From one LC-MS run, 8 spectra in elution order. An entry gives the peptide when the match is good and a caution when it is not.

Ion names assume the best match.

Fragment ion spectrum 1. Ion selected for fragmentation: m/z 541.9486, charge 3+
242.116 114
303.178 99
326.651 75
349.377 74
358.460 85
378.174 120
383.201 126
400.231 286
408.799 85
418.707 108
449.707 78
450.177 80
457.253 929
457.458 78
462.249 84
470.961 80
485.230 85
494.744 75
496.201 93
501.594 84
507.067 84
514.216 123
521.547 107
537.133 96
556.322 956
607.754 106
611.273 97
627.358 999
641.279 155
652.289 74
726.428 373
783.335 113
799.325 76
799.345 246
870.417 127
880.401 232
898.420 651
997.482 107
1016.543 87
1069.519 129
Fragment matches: y3 303.178 | y4 400.231 | y5 457.253 | y6 556.322 | y7 627.358 | y8 726.428 | b7 799.345 | b8 898.420 | b9 997.482 | y4-NH3 383.201 | b6-H2O 652.289 | b6-H2O^2 326.651 | b8-H2O 880.401 | a8 870.417 | internal PQ[+0.9840]EGEV 641.279
Candidate: EKPQ[+0.9840]EGEVVAVGPGAR
Confidence in the match: 80%
Measured neutral mass: 1622.824 Da

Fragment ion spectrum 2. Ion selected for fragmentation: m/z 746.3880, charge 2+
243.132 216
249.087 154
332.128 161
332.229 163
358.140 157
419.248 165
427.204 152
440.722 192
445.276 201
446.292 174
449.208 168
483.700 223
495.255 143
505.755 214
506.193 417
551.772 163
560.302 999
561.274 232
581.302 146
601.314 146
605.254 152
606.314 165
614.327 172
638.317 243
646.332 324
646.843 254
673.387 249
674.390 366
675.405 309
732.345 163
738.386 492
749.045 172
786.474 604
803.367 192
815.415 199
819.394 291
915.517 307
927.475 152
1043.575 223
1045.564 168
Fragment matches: y4 445.276 | y5 560.302 | y6 673.387 | y7 786.474 | y8 915.517 | y9 1043.575 | y11^2 646.332 | b4 449.208 | b7 819.394 | internal TM[+15.9949]QE 506.193
Candidate: TVTM[+15.9949]QELIN[+0.9840]NIAK
Confidence in the match: 90%
Next best: TVTM[+15.9949]QELINN[+0.9840]IAK [10%]
Positional isomers that this scan does not fully resolve.
Calculated monoisotopic mass: 1490.7650 Da | Precursor mass error: -2.4 ppm | Share of listed intensity explained: 39% | Species: Caulobacter vibrioides | Measured neutral mass: 1490.761 Da

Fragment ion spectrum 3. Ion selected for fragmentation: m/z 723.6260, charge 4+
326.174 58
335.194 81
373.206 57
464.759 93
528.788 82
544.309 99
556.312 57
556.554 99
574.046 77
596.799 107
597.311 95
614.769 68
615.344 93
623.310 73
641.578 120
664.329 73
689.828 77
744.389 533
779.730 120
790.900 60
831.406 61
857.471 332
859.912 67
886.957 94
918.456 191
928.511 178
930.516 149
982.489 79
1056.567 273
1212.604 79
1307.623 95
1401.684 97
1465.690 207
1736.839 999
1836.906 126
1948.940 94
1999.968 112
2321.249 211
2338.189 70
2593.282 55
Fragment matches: y6 664.329 | y11^2 596.799 | y12 1307.623 | y13^2 689.828 | y14 1465.690 | y17 1736.839 | y18^2 918.456 | y19^2 982.489 | b5 544.309 | b6 615.344 | b7 744.389 | b8 857.471 | b9 928.511 | b9^2 464.759 | b10 1056.567 | b10^2 528.788 | y14-CH4SO 1401.684 | y16-H2O^2 831.406 | y17-H2O^2 859.912 | internal TISA 373.206
Candidate: KVTTNAEIAQVGTISAN[+0.9840]GDKEVGEM[+15.9949]IAK
Confidence in the match: 90%
Calculated monoisotopic mass: 2890.4594 Da | Precursor mass error: +5.4 ppm | Share of listed intensity explained: 67% | Species: Caulobacter vibrioides | Measured neutral mass: 2890.475 Da

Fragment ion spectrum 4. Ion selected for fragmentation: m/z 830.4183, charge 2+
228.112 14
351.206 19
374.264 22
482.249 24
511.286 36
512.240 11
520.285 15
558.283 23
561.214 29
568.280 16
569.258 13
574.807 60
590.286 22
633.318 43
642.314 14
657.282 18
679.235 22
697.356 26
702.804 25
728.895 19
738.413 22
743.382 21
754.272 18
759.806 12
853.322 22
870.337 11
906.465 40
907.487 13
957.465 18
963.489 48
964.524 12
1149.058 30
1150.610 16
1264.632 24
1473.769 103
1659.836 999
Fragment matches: y4 568.280 | y7 906.465 | y8 963.489 | y8^2 482.249 | y10^2 574.807 | y13 1473.769 | b5 512.240 | b6 569.258 | b7 697.356 | b10 964.524 | prec 1659.836
Candidate: GEPIDGKGPIQYTER
Confidence in the match: 99%
Calculated monoisotopic mass: 1658.8264 Da | Precursor mass error: -2.6 ppm | Share of listed intensity explained: 72% | Species: Caulobacter vibrioides | Measured neutral mass: 1658.822 Da | Termini: one end was not made by the enzyme

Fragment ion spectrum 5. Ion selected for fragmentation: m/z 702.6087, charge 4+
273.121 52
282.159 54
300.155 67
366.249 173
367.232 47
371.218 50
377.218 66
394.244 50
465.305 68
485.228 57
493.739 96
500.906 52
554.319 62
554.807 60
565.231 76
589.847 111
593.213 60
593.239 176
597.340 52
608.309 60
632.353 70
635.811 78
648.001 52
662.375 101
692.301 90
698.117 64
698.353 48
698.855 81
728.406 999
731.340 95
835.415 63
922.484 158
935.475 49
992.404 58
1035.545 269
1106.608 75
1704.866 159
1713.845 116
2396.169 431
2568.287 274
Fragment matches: y8 728.406 | y10 922.484 | y12 1106.608 | y19 1704.866 | y26 2396.169 | b4-H2O 394.244 | b10-H2O^2 493.739 | b13-H2O^2 635.811 | prec-NH3^4 698.353 | internal GASG 273.121
Candidate: QLGLPDDGAHVNAN[+0.9840]GGAIALGHPLGASGAR
Confidence in the match: 45%
Next best: QLGLPDDGAHVN[+0.9840]ANGGAIALGHPLGASGAR [10%]
Positional isomers that this scan does not fully resolve.
Measured neutral mass: 2806.406 Da

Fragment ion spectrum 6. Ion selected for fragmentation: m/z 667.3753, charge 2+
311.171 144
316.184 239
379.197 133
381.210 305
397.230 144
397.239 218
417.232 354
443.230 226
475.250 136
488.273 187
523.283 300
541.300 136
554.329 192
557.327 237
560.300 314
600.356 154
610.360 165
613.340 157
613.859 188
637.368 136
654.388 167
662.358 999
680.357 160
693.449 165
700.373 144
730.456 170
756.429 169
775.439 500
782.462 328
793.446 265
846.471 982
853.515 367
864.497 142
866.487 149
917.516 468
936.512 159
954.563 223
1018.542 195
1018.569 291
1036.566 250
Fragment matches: no ion series assigned
Candidate: none found
Measured neutral mass: 1332.736 Da

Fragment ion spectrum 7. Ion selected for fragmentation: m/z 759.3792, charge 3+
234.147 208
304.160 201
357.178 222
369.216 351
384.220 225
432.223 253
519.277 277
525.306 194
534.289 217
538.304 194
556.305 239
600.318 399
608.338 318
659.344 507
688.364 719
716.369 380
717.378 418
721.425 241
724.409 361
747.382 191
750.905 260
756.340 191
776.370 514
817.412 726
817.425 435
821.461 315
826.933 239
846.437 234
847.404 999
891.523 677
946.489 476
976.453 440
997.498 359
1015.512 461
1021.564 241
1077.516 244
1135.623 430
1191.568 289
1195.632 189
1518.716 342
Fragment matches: y2 304.160 | y3 432.223 | y5 659.344 | y6 716.369 | y7 847.404 | y8 976.453 | y9 1077.516 | b4 369.216 | b6 525.306 | b7 688.364 | b8 817.412 | b10 1015.512 | b10-H2O 997.498
Candidate: IPSAVGYQ[+0.9840]PTLATEMGNLQER
Confidence in the match: 98%
Calculated monoisotopic mass: 2275.1154 Da | Precursor mass error: +0.1 ppm | Share of listed intensity explained: 41% | Species: Caulobacter vibrioides | Measured neutral mass: 2275.116 Da

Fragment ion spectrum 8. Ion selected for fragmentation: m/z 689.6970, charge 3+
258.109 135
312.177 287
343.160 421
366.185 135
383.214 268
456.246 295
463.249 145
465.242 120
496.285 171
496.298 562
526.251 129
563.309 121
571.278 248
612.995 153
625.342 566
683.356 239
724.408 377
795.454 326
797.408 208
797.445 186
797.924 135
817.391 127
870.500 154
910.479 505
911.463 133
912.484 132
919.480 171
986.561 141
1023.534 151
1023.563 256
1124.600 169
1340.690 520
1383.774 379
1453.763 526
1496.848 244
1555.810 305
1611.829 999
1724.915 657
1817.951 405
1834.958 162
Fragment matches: y2 312.177 | y3 383.214 | y4 496.298 | y5 625.342 | y6 724.408 | y7 795.454 | y8 910.479 | y9 1023.563 | y10 1124.600 | y12 1340.690 | y13 1453.763 | y15 1611.829 | y16 1724.915 | b3 343.160 | b4 456.246 | y3-NH3 366.185 | y17-H2O 1834.958 | b8-NH3 797.408
Candidate: VN[+0.9840]QIGTLSETIDAVELAHR
Confidence in the match: 85%
Next best: VNQ[+0.9840]IGTLSETIDAVELAHR [10%]
Positional isomers that this scan does not fully resolve.
Calculated monoisotopic mass: 2066.0644 Da | Precursor mass error: +2.3 ppm | Share of listed intensity explained: 64% | Species: Caulobacter vibrioides | Measured neutral mass: 2066.069 Da

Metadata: Source species: Caulobacter vibrioides NA1000. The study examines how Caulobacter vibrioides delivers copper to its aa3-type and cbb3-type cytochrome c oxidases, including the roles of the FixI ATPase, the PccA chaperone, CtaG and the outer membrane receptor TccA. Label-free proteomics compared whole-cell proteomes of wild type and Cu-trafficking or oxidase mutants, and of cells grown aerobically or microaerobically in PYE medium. Conditions of this sample: strain: NA1000; material: whole cells. Enzyme used for proteolysis: trypsin. Instrument for these spectra: timsTOF Pro.